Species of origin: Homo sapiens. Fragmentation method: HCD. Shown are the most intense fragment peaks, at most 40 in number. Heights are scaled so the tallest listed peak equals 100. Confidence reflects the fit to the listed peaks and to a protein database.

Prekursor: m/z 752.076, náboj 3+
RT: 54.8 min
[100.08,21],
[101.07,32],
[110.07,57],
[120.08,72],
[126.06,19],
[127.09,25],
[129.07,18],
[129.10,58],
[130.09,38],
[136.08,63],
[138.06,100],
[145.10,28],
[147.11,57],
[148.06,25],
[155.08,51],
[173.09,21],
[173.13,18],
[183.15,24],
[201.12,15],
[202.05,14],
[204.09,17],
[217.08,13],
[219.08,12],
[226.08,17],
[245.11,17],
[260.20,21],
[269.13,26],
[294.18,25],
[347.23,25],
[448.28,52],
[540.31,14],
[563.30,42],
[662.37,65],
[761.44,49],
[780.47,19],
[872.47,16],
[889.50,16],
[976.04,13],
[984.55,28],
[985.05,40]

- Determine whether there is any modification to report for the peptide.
  No, nothing to report.

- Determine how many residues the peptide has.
  The peptide is 21 residues long.

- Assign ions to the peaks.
  147.11 -> y1 +K, 260.20 -> y2 +L, 347.23 -> y3 +S, 448.28 -> y4 +T, 563.30 -> y5 +D, 662.37 -> y6 +V, 761.44 -> y7 +V, 889.50 -> y8 +Q, 984.55 -> y18 2+, 173.09 -> b2 +AT, 129.10 -> y1-H2O, 130.09 -> y1-NH3, 872.47 -> y8-NH3, 976.04 -> y18-NH3 2+, 155.08 -> b2-H2O, 269.13 -> b3-H2O, 145.10 -> a2, 173.13 -> int IS-CO, 201.12 -> int IS, 217.08 -> int DT, 101.07 -> Q immonium, 985.05 -> y18 2+ isotope

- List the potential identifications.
  ATNPISRVLNGNQQVVDTSLK (0.99)

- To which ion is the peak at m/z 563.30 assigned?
  m/z 563.30 represents y5, namely the last 5 residues (DTSLK), charge 1+.

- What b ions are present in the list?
  b2.

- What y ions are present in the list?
  y1, y2, y3, y4, y5, y6, y7, y8 and y18.